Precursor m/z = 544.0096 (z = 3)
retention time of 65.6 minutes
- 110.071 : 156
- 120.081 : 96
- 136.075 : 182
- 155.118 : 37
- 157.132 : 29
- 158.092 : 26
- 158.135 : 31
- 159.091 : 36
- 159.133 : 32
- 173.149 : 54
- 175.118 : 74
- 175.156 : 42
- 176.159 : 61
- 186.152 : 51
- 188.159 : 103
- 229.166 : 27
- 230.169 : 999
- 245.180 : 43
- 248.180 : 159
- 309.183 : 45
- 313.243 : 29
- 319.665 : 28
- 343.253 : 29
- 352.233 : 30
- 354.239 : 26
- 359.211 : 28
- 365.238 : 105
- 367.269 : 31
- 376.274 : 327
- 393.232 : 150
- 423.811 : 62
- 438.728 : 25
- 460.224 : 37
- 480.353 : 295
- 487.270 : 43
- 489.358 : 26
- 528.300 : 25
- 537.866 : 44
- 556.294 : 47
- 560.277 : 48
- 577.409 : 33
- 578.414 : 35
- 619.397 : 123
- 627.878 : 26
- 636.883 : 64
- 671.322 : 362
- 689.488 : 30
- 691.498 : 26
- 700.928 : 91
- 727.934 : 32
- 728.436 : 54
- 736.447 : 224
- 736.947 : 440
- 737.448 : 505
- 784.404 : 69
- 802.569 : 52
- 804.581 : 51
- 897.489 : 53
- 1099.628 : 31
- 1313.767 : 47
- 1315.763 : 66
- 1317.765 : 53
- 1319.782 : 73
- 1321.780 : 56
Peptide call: [TMT6plex]-YYDILK[TMT6plex]K[TMT6plex]
How sure: about even
Other possibilities: [TMT6plex]-YYDIIK[TMT6plex]K[TMT6plex] (about even)
Mass alone cannot separate the I and L versions.
Neutral mass: 1629.007 Da
Assignments under the best match:
immonium Y: 136.08
tag ion: 230.17
a1+: 365.24
y2++: 367.27
y1+: 376.27
b1+: 393.23
y3++: 423.81
y4++: 480.35
a2+: 528.30
y5++: 537.87
b2+: 556.29
y6++: 619.40
b6++: 627.88
b3+: 671.32
b4+: 784.40
b5+: 897.49

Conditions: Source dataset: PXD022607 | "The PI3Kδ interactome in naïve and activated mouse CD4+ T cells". The sample material stems from Mus musculus. Cleavage enzyme: trypsin. The instrument was Q Exactive Plus, and the fragmentation method was HCD.